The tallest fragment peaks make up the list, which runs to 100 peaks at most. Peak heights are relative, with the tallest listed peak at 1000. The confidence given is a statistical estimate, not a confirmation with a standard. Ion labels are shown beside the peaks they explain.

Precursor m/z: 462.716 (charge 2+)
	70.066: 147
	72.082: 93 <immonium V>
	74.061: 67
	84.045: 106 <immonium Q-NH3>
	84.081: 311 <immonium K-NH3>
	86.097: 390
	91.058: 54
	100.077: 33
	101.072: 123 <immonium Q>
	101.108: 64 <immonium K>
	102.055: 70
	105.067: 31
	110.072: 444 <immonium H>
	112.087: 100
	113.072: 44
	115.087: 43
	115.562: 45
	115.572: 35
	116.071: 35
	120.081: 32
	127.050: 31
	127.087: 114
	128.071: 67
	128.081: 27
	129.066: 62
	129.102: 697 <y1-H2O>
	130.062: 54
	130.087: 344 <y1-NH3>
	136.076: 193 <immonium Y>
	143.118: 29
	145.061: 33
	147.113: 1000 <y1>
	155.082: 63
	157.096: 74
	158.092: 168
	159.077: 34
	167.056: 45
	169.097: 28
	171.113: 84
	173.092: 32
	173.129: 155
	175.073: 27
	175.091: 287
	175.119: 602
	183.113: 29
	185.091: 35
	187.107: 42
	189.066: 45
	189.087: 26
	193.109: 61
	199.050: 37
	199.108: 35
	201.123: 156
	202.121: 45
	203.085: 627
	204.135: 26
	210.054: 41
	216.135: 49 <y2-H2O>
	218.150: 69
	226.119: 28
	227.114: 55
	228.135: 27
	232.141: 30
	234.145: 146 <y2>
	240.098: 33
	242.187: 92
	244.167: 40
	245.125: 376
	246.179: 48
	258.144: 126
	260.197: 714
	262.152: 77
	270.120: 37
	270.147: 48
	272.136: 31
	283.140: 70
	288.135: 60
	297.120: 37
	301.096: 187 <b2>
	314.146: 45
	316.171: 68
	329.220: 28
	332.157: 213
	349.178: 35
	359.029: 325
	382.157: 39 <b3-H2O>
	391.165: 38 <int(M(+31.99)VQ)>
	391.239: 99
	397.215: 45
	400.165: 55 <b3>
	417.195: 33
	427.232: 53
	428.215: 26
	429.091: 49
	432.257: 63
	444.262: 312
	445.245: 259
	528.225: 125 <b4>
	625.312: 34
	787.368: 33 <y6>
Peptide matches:
- HM(+31.99)VQYSK | 90%
Modifications: dioxidation on M2 | Formula: C39H61N11O13S | Matched intensity: 33% | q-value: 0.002 | Protein match: RNAi-Induced Longevity (ril-1, O17694) | Order taken from the database: none

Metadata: Species listed for the study: Caenorhabditis elegans and Homo sapiens. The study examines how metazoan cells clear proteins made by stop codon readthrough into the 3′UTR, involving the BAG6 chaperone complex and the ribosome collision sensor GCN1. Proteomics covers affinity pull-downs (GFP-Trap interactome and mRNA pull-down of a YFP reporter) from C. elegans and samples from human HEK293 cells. Proteins were proteolysed with trypsin. Data were collected with HCD fragmentation on Q Exactive HF.